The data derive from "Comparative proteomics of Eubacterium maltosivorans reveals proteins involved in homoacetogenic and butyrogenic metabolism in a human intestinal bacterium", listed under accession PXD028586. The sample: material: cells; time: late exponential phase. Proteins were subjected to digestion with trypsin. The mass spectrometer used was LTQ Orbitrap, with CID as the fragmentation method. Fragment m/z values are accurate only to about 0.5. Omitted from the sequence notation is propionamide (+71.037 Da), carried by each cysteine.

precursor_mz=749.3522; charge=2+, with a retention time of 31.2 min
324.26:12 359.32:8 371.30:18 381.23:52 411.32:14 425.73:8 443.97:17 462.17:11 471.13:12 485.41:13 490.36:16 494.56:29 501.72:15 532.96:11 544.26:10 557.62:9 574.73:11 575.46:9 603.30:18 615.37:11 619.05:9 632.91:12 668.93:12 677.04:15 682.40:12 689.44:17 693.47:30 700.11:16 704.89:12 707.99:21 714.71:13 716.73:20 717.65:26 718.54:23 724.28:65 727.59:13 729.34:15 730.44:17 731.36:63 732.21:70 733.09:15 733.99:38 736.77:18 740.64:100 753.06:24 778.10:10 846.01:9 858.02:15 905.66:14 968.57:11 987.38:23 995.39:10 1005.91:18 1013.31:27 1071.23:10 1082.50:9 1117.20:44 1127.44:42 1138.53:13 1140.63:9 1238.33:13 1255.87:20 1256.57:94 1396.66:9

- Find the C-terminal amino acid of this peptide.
  It is lysine (K).

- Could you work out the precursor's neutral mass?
  The value is 1496.690 Da, the product of (m/z − 1.00728) and 2.

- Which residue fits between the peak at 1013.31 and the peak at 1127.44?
  Between the peaks lies a gap of 114.13, matching asparagine (N), for which the residue mass is 114.04.

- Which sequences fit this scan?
  LQENGTMTEISM(+15.99)K
Confidence: secure

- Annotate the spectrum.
  y3 = 381.23, y6 = 724.28, y9 = 1013.31, y10 = 1127.44, y11 = 1256.57, b3 = 371.30, b4 = 485.41, b10 = 1117.20, y9-H2O = 995.39, b9-NH3 = 987.38, precursor-H2O(2+) = 740.64

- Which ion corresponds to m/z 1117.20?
  Peak at m/z 1117.20, assigned b10: the first 10 residues (LQENGTMTEI), charge 1+.